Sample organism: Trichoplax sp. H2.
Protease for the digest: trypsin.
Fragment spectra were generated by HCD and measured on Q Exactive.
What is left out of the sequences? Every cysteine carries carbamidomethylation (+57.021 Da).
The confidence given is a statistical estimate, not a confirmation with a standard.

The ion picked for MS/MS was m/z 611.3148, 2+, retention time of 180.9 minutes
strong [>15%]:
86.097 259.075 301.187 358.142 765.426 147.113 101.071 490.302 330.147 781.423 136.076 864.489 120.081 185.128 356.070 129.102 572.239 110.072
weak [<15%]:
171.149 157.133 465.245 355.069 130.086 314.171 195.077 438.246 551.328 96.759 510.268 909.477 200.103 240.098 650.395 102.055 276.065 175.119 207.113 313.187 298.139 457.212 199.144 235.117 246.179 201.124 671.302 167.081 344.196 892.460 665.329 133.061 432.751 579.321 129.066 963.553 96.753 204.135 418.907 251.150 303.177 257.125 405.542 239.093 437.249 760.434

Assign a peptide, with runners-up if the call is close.
[Gln->pyro-Glu]-QM[Oxidation]VVDVLHPGK
Match confidence: 90%

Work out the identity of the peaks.
86.097 [imm L/I] | 101.071 [imm Q] | 110.072 [imm H] | 129.102 [y1-H2O] | 130.086 [y1-NH3] | 147.113 [y1] | 171.149 [internal VV-CO] | 195.077 [b2-CH4SO] | 199.144 [internal VV] | 204.135 [y2] | 235.117 [internal HP] | 251.150 [internal LH] | 259.075 [b2] | 301.187 [y3] | 314.171 [internal VVD] | 330.147 [a3] | 358.142 [b3] | 432.751 [y8²⁺] | 438.246 [y4] | 457.212 [b4] | 465.245 [internal DVLH] | 551.328 [y5] | 572.239 [b5] | 579.321 [p-CH4SO²⁺] | 650.395 [y6] | 671.302 [b6] | 765.426 [y7] | 864.489 [y8] | 963.553 [y9]
Likely interfering peptide: IAQQSGFPFVK, charge 2, m/z 611.34; its peaks: 185.128 [b2] | 246.179 [y2] | 313.187 [b3] | 490.302 [y4] | 781.423 [y7] | 909.477 [y8]